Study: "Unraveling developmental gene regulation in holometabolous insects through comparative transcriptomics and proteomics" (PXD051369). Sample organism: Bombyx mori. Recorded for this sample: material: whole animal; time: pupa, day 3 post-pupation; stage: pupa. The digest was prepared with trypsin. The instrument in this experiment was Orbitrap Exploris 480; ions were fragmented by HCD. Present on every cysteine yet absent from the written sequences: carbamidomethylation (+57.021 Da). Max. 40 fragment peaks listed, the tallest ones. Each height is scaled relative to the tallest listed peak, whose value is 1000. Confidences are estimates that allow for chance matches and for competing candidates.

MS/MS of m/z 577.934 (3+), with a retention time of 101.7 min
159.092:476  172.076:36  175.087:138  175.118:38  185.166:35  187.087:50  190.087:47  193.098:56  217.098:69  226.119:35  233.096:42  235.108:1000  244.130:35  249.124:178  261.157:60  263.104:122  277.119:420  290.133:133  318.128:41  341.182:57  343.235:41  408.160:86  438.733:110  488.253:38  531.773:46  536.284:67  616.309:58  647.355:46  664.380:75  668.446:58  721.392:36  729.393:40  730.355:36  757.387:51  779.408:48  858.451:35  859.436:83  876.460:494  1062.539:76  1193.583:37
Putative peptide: DFFEMWPDKFQNK [near certain, 99%]
Modified residues: none
Calculated mass: 1730.7763 Da
Explained intensity: 83%
Protein match: Alpha-1,4 glucan phosphorylase (100144545, B2CMB5)
Species: Bombyx mori
What each peak is:
159.092:476[imm W]  172.076:36[unknown]  175.087:138[unknown]  175.118:38[unknown]  185.166:35[unknown]  187.087:50[unknown]  190.087:47[unknown]  193.098:56[unknown]  217.098:69[unknown]  226.119:35[unknown]  233.096:42[unknown]  235.108:1000[a2]  244.130:35[y2-17]  249.124:178[internal-FE-28]  261.157:60[y2]  263.104:122[b2]  277.119:420[internal-FE]  290.133:133[internal-MW-28]  318.128:41[internal-MW]  341.182:57[internal-PDK]  343.235:41[unknown]  408.160:86[internal-FEM]  438.733:110[y7^2]  488.253:38[internal-PDKF]  531.773:46[y8^2]  536.284:67[y4]  616.309:58[internal-PDKFQ]  647.355:46[y5-17]  664.380:75[y5]  668.446:58[unknown]  721.392:36[unknown]  729.393:40[unknown]  730.355:36[internal-PDKFQN]  757.387:51[unknown]  779.408:48[y6]  858.451:35[y7-18]  859.436:83[y7-17]  876.460:494[y7]  1062.539:76[y8]  1193.583:37[y9]